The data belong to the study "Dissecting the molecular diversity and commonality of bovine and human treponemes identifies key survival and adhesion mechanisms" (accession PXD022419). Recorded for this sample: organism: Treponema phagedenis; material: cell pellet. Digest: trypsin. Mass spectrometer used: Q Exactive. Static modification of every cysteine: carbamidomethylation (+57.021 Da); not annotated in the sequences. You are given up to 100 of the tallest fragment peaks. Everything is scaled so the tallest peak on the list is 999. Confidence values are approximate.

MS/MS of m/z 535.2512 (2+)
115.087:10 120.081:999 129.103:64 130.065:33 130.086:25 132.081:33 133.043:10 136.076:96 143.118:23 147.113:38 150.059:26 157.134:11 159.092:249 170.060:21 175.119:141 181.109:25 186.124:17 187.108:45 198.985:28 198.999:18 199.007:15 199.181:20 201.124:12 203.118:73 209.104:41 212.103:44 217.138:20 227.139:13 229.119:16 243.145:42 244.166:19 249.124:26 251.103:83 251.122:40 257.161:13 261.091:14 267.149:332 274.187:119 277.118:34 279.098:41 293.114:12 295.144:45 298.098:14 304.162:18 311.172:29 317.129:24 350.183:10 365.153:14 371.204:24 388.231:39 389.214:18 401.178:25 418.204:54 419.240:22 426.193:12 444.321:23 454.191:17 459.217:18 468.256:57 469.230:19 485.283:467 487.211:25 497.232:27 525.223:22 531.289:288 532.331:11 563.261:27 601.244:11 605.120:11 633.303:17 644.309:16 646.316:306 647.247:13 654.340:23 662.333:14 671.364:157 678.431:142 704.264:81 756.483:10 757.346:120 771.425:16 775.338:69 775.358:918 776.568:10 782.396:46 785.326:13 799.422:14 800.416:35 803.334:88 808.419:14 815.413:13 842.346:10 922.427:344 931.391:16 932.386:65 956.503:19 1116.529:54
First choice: FFEDLNER [99%]
Modifications: none
Elemental formula: C48H68N12O16
Calculated mass: 1068.4876 Da
Error: +0.2 ppm
Share of listed intensity explained: 53%
Bonds covered: 7 of 7
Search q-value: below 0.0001
From protein: Response regulator receiver domain protein (FUT82_15290, A0A0B7GZ95)
Position in protein: 140-147
Observed mass: 1068.488 Da
Order not fixed by the main ion series: none
Assigned peaks: imm(F) (120.081); y6 (775.358); y7 (922.427); a2 (267.149); y5 (646.316); y4 (531.289); y1 (175.119); y6-H2O (757.346); y3 (418.204); b2 (295.144); int(FE) (277.118); int(FE-CO) (249.124); y3-NH3 (401.178); y2 (304.162); int(DL) (229.119); int(DL-CO) (201.124)
Likely interfering peptide: FMAHCGVQWPNVR [z=3] - y2 (274.187); y3 (388.231); y4 (485.283); b4 (487.211); b5 (647.247); y5 (671.364); b6 (704.264); y6 (799.422); b7 (803.334); b8 (931.391)